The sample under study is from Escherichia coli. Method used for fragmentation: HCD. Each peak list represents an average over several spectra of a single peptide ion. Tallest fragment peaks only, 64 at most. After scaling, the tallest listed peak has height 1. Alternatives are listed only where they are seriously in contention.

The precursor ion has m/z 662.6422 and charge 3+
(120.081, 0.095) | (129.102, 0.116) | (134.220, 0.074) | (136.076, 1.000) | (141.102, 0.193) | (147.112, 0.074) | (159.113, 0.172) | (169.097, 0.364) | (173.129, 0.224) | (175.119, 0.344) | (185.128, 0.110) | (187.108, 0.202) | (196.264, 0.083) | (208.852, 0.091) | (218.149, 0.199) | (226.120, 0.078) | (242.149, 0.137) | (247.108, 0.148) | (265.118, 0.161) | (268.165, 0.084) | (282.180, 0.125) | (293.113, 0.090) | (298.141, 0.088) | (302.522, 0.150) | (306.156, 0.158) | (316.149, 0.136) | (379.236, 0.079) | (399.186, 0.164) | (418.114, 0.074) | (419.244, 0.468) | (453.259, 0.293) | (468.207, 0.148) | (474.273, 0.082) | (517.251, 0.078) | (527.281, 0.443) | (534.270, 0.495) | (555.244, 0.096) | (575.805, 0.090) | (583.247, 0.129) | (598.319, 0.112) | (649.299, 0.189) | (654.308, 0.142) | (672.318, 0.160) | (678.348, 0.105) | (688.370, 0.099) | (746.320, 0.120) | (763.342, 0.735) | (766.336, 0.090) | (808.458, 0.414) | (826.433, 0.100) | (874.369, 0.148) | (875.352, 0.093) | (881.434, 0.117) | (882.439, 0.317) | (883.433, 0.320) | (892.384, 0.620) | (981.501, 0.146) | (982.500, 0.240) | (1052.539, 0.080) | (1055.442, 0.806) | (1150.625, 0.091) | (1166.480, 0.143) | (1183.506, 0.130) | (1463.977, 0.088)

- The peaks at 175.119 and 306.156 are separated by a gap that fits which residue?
  The observed gap, 131.037, agrees with the residue mass of methionine (M), 131.040.

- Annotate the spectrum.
  175.12: y1 +R; 306.16: y2 +M; 419.24: y3 +L; 534.27: y4 +D; 649.30: y5 +D; 763.34: y6 +N; 892.38: y7 +E; 1055.44: y8 +Y; 1183.51: y9 +Q; 187.11: b2 +VS; 316.15: y5-H2O^2; 746.32: y6-NH3; 874.37: y7-H2O; 875.35: y7-NH3; 1166.48: y9-NH3; 583.25: y9-H2O^2; 169.10: b2-H2O; 282.18: b3-H2O; 672.32: b7-H2O; 159.11: a2; 242.15: int LQ; 265.12: int YE-CO; 293.11: int YE; 136.08: immonium Y

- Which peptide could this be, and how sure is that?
  VSIDTSSLQYENDDLMR
Confidence in the match: 99%

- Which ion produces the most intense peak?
  The ion observed at m/z 136.076 is immonium Y. It represents the immonium ion of tyrosine.